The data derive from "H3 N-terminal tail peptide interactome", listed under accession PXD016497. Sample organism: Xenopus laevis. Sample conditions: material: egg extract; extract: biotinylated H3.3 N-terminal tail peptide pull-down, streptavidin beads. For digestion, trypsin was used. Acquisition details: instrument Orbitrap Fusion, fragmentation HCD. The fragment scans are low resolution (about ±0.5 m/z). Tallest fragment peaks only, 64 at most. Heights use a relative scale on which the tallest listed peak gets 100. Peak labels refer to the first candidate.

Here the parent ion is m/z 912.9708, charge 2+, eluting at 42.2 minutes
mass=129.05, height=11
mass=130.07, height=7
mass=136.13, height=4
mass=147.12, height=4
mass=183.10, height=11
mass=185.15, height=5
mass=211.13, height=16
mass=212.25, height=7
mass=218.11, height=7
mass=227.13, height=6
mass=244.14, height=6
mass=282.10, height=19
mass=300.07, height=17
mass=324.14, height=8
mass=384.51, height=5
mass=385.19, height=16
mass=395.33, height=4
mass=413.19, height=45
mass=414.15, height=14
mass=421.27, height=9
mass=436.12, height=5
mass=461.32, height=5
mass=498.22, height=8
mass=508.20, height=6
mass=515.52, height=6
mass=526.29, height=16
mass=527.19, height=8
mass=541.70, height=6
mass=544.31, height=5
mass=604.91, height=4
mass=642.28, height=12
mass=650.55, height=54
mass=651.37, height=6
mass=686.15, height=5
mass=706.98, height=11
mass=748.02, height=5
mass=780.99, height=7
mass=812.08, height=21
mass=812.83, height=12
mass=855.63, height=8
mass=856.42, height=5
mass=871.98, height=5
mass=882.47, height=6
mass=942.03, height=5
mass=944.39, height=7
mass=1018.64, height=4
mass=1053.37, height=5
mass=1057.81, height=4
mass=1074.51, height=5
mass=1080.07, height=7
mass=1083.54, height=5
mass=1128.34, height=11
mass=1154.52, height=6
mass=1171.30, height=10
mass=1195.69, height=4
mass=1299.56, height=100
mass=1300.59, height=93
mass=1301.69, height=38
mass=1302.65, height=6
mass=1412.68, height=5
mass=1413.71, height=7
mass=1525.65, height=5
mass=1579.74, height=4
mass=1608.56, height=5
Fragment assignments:
129.05 y1-18
147.12 y1
185.15 b2-18
218.11 y2
282.10 b3-18
300.07 b3
385.19 a4 or y4-17
395.33 b4-18
413.19 b4
414.15 b4 M+1
498.22 a5
508.20 b5-18
526.29 b5
650.55 y11(2+)
706.98 y12(2+)
812.08 y14(2+)
855.63 y15(2+)
944.39 y8
1299.56 y11
1300.59 y11 M+1
1412.68 y12
1525.65 y13
1579.74 a14
Peptide call: DSPLLPEEEEQRAIAK [secure, 99%]
PTMs: none | Theoretical neutral mass: 1823.9265 Da | Precursor mass error: +0.3 ppm | Intensity explained: 61% | Bond coverage: 8 of 15 | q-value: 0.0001 | Observed mass: 1823.927 Da | Residues whose order the peaks leave open: P6-E8, E9-I14